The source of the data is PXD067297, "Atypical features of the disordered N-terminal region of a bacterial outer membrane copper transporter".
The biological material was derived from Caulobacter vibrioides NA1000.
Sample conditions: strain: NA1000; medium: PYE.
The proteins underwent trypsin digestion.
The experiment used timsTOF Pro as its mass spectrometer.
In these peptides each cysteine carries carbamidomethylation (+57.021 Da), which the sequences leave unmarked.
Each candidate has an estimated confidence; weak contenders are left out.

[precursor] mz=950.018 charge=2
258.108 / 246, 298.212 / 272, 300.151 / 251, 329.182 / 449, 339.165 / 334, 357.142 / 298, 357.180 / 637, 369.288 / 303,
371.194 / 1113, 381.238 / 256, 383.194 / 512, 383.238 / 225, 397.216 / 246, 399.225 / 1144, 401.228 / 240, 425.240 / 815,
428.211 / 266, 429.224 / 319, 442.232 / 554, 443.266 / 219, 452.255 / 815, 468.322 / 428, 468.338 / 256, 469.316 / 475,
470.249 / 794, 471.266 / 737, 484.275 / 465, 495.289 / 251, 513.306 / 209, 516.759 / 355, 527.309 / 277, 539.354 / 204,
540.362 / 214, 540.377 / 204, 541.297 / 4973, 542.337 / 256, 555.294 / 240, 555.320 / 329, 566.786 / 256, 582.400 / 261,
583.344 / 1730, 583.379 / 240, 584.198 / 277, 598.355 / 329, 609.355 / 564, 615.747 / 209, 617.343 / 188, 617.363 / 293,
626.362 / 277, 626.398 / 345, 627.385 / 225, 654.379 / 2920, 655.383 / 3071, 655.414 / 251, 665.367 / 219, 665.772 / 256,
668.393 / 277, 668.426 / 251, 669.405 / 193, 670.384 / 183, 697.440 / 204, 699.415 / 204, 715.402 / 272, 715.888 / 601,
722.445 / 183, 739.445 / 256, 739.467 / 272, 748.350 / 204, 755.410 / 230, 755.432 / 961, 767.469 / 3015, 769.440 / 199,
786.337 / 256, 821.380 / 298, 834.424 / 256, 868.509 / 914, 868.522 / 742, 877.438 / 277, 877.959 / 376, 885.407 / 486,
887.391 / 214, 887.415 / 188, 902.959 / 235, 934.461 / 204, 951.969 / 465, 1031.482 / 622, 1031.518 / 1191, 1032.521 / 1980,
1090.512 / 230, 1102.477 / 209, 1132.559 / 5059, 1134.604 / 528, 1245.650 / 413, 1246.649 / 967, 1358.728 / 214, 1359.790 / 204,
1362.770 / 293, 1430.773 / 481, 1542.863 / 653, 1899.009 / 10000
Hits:
* ADAVLALITPTTDYAHVK: 99%
PTMs: none | Chemical formula: C86H139N21O27 | Bonds covered: 10 of 17 | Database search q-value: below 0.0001 | Source protein: Multifunctional fatty acid oxidation complex subunit alpha FadJ (CCNA_00074, A0A0H3C4F3) | Location: 384-401 | Species: Caulobacter vibrioides | Precursor neutral mass: 1898.021 Da | Stretches of unproven order: A1-A3, T11-D13, Y14-A15, H16-K18
Marked peaks:
383.238 y3 +HVK
617.343 y5 +YA
934.461 y8 +TTD
1031.518 y9 +P
1132.559 y10 +T
566.786 y10 2+
1245.650 y11 +I
1358.728 y12 +L
715.402 y13 2+ +A
1542.863 y14 +L
258.108 b3 +ADA
357.180 b4 +V
541.297 b6 +LA
654.379 b7 +L
767.469 b8 +I
868.509 b9 +T
339.165 b4-H2O
452.255 b5-H2O
329.182 a4
513.306 a6
739.467 a8
1899.009 parent
298.212 internal LAL
399.225 internal DAVL